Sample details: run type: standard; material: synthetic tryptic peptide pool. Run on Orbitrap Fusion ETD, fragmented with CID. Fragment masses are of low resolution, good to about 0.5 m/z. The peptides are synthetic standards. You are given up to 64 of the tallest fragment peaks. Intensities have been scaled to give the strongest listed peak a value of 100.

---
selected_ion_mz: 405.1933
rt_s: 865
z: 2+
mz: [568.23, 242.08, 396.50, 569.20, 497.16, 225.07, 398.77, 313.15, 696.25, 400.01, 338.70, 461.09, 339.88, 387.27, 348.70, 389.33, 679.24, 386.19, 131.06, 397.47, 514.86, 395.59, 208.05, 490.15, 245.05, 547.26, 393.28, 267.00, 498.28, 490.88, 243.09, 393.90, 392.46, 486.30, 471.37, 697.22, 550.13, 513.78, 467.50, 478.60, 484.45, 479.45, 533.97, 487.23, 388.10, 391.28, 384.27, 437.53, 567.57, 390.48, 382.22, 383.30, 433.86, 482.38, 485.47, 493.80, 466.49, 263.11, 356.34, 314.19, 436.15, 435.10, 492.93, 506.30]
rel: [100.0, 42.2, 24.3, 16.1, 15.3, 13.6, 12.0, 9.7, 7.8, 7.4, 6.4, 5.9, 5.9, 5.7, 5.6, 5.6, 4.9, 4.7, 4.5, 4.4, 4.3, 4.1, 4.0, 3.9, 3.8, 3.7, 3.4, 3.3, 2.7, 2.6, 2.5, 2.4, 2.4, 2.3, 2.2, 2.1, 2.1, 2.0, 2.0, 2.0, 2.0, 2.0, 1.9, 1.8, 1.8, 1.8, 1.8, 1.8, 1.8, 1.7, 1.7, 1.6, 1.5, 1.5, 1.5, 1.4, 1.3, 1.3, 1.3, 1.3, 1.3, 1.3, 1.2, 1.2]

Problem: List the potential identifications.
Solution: IQAPHED - very strong

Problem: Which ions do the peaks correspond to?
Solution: 497.16 (y4), 568.23 (y5), 696.25 (y6), 242.08 (b2), 313.15 (b3), 547.26 (b5), 245.05 (y2-H2O), 550.13 (y5-H2O), 679.24 (y6-NH3), 225.07 (b2-NH3), 498.28 (y4 13C), 569.20 (y5 13C), 697.22 (y6 13C)

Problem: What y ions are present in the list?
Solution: y4, y5 and y6.

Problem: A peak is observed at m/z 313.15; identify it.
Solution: The annotation at m/z 313.15 is b3, which stands for the first 3 residues (IQA), charge 1+.

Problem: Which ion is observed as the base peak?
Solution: m/z 568.23 is due to y5, that is, the last 5 residues (APHED), charge 1+.

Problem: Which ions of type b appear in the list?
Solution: b2, b3 and b5.